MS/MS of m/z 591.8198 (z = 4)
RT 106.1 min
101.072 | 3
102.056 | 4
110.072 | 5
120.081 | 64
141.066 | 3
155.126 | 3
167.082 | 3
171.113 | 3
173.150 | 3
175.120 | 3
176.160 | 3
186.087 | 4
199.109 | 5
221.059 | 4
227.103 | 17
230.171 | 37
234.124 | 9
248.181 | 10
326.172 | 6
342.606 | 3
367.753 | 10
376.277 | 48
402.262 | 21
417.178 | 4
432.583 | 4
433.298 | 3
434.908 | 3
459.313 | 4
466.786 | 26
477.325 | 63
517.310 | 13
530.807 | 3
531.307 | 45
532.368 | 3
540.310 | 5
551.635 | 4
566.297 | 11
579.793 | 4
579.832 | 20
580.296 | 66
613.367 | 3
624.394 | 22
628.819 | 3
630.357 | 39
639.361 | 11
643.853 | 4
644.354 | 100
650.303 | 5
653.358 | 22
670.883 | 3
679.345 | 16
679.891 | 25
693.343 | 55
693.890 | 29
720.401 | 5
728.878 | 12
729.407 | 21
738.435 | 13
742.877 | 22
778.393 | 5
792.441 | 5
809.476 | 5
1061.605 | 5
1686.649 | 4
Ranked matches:
1. [+229.1629]-K[+229.1629]FS[+79.9663]EEPEVAANFTK[+229.1629] (very high)
PTMs: a TMT 6/10/11-plex tag on the N-terminus, a TMT 6/10/11-plex tag on K1, phosphorylation on S3 and a TMT 6/10/11-plex tag on K14
Molecular formula: C96[13C]12H170N20[15N]3O33P
Calculated mass: 2363.2383 Da
Precursor error: +5.0 ppm
Cleavages seen: 10 of 13
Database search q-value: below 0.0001
Order not fixed by the main ion series: K1-F2, S3-E5
Assigned peaks:
imm. E: 102.06
imm. F: 120.08
int VA: 171.11
int AN: 186.09
int EP-CO: 199.11
int EP: 227.10
intact tag: 230.17
int PEV: 326.17
b(2)^2: 367.75
y(1): 376.28
b(3)-H3PO4^2: 402.26
y(2)-H2O: 459.31
b(4)-H3PO4^2: 466.79
y(2): 477.33
b(5)-H3PO4^2: 531.31
b(6)-H3PO4^2: 579.83
b(5)^2: 580.30
y(3): 624.39
b(6)^2: 628.82
b(7)-H3PO4^2: 644.35
b(7)^2: 693.34
b(8)-H3PO4^2: 693.89
b(9)-H3PO4^2: 729.41
y(4): 738.44
b(8)^2: 742.88
b(9)^2: 778.39
y(5)-NH3: 792.44
y(5): 809.48
b(5)-H3PO4: 1061.61

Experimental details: Sample source (organism): Mus musculus. Recorded for this sample: method: TMT labelled, phosphopeptide enrichment, LC-MS/MS. The protease used was trypsin. Spectra were acquired by HCD fragmentation.